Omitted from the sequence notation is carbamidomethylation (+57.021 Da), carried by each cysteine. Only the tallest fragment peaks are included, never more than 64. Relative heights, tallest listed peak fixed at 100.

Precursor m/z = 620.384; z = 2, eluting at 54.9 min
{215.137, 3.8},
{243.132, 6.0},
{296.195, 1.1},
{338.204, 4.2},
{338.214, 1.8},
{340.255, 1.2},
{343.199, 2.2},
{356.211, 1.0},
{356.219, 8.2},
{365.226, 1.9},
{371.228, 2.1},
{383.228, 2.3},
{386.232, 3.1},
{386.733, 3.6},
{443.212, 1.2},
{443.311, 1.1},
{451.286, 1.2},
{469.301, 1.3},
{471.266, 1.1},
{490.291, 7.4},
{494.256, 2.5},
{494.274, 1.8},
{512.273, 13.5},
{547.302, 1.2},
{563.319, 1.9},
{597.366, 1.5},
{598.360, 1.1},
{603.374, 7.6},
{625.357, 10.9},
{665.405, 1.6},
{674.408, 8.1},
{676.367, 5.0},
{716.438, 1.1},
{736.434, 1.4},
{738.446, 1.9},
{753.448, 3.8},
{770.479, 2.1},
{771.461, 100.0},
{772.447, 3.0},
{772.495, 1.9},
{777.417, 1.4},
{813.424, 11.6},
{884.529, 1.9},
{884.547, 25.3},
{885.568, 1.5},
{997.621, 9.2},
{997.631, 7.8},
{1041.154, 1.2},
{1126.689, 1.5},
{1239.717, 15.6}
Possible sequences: {"ELILPALTQ[+0.9840]IK": "95%"}
Mods: deamidation on Q9 | Monoisotopic mass: 1238.7486 Da | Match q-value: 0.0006 | Stretches of unproven order: E1-L2, T8-K11
What each peak is:
* 490.291 = y4
* 603.374 = y5
* 674.408 = y6
* 771.461 = y7
* 386.232 = y7^2
* 884.547 = y8
* 997.631 = y9
* 243.132 = b2
* 356.219 = b3
* 469.301 = b4
* 371.228 = y3-H2O
* 753.448 = y7-H2O
* 338.204 = b3-H2O
* 451.286 = b4-H2O
* 215.137 = a2
* 383.228 = int(PALT)
* 512.273 = int(PALTQ[+0.9840])
* 625.357 = int(PALTQ[+0.9840]I)

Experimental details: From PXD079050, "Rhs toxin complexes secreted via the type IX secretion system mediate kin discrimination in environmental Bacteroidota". The origin of the sample is Chryseobacterium nematophagum. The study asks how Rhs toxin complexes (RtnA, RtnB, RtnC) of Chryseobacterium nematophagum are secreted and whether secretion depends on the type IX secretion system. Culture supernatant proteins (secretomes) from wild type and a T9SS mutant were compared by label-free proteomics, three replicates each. Sample conditions: material: culture supernatant (secreted proteins); time: overnight culture; extract: TCA precipitation. Peptides were generated by digestion with trypsin. Tandem mass spectra were obtained on timsTOF HT.